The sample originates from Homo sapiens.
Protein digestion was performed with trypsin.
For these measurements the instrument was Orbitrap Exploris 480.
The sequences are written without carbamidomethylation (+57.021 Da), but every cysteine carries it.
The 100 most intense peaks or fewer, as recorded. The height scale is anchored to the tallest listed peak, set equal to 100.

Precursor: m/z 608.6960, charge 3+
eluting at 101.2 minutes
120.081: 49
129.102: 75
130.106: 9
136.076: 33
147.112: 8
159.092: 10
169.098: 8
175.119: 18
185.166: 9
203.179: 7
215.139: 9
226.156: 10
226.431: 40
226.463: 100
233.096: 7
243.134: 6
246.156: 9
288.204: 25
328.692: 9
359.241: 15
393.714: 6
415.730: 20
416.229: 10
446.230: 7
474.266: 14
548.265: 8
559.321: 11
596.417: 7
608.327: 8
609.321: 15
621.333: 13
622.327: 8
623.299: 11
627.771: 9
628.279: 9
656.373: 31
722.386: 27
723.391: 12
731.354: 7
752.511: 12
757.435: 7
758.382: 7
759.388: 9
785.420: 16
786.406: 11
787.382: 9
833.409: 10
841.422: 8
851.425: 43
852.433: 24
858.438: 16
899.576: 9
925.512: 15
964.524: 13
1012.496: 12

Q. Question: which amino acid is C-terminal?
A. R (arginine).

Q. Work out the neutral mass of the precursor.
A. That works out to 1823.066 Da: (m/z − 1.00728) × 3.

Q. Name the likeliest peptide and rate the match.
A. KIGVVVVGFPATPLAEAR
Match confidence: 0.99

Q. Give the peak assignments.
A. 120.081 [imm(F)], 175.119 [y1], 246.156 [y2], 328.692 [y6²⁺], 446.230 [y4], 559.321 [y5], 596.417 [b6], 656.373 [y6], 752.511 [b8], 757.435 [y7], 899.576 [b9], 925.512 [y9]

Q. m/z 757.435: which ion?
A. For m/z 757.435, the assignment is y7: the last 7 residues (TPLAEAR), charge 1+.